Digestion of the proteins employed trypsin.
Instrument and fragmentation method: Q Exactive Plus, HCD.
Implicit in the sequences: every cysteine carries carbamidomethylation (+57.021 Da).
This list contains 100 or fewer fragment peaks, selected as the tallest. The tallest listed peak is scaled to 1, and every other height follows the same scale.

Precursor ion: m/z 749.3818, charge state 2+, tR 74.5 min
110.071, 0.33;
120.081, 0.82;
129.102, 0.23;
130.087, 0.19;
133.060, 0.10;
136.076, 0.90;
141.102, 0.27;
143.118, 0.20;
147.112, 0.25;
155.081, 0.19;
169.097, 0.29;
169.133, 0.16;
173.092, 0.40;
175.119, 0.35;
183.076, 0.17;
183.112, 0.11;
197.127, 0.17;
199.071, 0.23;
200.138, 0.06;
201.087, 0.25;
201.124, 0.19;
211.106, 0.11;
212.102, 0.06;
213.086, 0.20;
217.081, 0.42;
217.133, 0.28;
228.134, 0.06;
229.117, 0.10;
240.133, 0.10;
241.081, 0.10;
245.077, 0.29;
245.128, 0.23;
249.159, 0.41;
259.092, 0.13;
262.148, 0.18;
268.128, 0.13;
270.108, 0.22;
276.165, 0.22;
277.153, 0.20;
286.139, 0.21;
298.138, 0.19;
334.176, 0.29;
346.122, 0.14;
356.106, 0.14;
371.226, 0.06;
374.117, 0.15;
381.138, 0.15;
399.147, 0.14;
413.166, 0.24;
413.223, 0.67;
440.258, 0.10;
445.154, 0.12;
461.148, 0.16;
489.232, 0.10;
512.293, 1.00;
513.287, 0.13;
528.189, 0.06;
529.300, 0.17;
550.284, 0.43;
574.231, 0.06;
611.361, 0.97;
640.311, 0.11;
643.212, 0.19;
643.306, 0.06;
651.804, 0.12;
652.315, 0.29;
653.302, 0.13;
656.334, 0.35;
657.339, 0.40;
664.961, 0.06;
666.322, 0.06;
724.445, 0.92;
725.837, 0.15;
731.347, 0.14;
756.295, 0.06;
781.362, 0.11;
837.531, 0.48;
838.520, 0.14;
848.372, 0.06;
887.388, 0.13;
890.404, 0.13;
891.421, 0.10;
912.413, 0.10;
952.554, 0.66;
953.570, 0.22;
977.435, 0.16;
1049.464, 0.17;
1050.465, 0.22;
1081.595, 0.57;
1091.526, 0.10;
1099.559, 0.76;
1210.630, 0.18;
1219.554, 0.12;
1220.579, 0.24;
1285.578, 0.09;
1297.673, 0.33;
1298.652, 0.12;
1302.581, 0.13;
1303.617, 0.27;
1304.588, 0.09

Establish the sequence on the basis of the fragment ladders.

The precursor at m/z 749.3818 with charge 2+ has a neutral mass of 1496.749 Da.

From the C-terminus, the y series, with water plus one proton (19.018) as its origin:
y1 175.119: +156.101 = R
y2 276.165: +101.046 = T
y3 413.223: +137.058 = H
y4 512.293: +99.070 = V
y5 611.361: +99.068 = V
y6 724.445: +113.084 = L/I
y7 837.531: +113.086 = L/I
y8 952.554: +115.023 = D
y9 1081.595: +129.041 = E
y10 1210.630: +129.035 = E
y11 1297.673: +87.043 = S
End of the y ladder to MH+: 200.08 = a gap that may be A + E (this step gives no order)

What the steps support is <200.08>SEEDLLVVHTR; they leave the rest open. Any L could be I.

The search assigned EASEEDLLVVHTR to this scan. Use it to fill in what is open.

EA weighs 200.080, for the gap of 200.08.
Calculated mass 1496.747 Da; observed 1496.749 Da.

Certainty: 0.99
Annotation: 175.119 -> y1; 276.165 -> y2; 413.223 -> y3; 512.293 -> y4; 611.361 -> y5; 724.445 -> y6; 837.531 -> y7; 952.554 -> y8; 1081.595 -> y9; 1210.630 -> y10; 1297.673 -> y11; 201.087 -> b2; 183.076 -> b2-H2O; 270.108 -> b3-H2O; 399.147 -> b4-H2O; 528.189 -> b5-H2O; 173.092 -> a2; 346.122 -> int(SEE); 356.106 -> int(EED-H2O); 374.117 -> int(EED); 461.148 -> int(SEED); 110.071 -> H immonium